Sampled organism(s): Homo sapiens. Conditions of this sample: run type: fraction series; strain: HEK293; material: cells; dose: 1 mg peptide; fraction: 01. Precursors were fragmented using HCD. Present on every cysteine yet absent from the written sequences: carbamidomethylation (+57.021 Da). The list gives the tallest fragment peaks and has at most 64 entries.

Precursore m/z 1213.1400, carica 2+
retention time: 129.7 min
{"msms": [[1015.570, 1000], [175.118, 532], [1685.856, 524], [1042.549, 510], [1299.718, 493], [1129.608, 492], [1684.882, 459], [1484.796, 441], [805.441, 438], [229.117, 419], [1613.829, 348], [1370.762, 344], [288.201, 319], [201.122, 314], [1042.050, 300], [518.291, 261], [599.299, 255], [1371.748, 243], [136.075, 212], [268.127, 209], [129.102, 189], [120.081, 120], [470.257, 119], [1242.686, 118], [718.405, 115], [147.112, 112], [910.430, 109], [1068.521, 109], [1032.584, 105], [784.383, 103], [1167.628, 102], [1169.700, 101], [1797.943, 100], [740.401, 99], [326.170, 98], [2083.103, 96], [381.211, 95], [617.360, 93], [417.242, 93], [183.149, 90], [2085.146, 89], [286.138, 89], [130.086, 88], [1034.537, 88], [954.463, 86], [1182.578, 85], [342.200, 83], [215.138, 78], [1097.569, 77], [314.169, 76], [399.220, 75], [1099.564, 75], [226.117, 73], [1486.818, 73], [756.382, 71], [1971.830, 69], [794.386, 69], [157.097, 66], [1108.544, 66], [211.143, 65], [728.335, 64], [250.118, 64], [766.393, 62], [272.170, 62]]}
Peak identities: 175.118 [y1], 183.149 [internal IP-CO], 201.122 [a2], 211.143 [internal IP], 215.138 [internal TL], 229.117 [b2], 268.127 [internal PST-H2O], 286.138 [internal PST], 288.201 [y2], 314.169 [internal LAE], 342.200 [b3], 399.220 [internal IPST], 417.242 [y3], 470.257 [internal PSTLA], 518.291 [y4], 599.299 [internal PSTLAE], 617.360 [y5], 718.405 [y6], 740.401 [b7], 805.441 [y7], 1015.570 [y9], 1042.050 [y20++], 1042.549 [y20++ 13C], 1108.544 [b11-NH3], 1129.608 [y10], 1182.578 [b12], 1242.686 [y11], 1299.718 [y12], 1370.762 [y13], 1484.796 [y14], 1613.829 [y15], 1684.882 [y16], 1797.943 [y17], 2083.103 [y20]
Possible sequences:
1) EVIPSTLAENAGLNPISTVTELR at M+1 [0.90]
Backbone bonds with an ion: 18 of 22
From protein: T-complex protein 1 subunit delta (CCT4, P50991)
Protein positions: 459-481